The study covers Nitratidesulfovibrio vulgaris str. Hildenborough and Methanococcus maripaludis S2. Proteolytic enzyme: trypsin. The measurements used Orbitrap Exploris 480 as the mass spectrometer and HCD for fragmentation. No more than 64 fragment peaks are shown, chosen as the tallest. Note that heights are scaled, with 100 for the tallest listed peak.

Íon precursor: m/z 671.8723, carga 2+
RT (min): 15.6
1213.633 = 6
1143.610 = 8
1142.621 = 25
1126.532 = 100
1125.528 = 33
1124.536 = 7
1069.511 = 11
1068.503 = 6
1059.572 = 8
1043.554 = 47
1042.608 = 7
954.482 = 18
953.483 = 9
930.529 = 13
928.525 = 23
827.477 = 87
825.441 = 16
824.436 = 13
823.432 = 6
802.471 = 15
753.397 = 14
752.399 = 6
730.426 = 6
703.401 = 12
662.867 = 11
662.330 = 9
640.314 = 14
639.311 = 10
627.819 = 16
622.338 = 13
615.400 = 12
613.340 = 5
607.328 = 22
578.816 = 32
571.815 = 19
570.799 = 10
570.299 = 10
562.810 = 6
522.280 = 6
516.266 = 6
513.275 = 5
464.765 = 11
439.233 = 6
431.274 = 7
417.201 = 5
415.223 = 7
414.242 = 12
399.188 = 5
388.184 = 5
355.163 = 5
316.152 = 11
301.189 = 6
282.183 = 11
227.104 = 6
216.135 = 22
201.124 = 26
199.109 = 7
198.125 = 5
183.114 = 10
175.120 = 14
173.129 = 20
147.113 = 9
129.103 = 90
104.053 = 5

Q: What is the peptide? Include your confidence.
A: VTVDTPDAIAGKR, probability 0.99

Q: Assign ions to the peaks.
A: 827.477 [y8] | 1043.554 [y10] | 201.124 [b2] | 1142.621 [y11] | 928.525 [y9] | 173.129 [a2] | 571.815 [y11++] | 175.120 [y1] | 622.338 [y12++] | 615.400 [y6] | 414.242 [y8++] | 662.867 [p-H2O++] | 282.183 [b3-H2O] | 316.152 [int(TVD)] | 464.765 [y9++] | 183.114 [b2-H2O] | 415.223 [b4] | 431.274 [y4] | 522.280 [y10++] | 516.266 [b5] | 562.810 [y11-H2O++] | 730.426 [y7] | 513.275 [y10-H2O++] | 417.201 [int(TVDT)]
Probable co-eluting peptide: SKGDEALAEYTR, 2+, precursor 670.33. Ions: 216.135 [b2] | 388.184 [b4] | 439.233 [y3] | 639.311 [y5] | 752.399 [y6] | 823.432 [y7]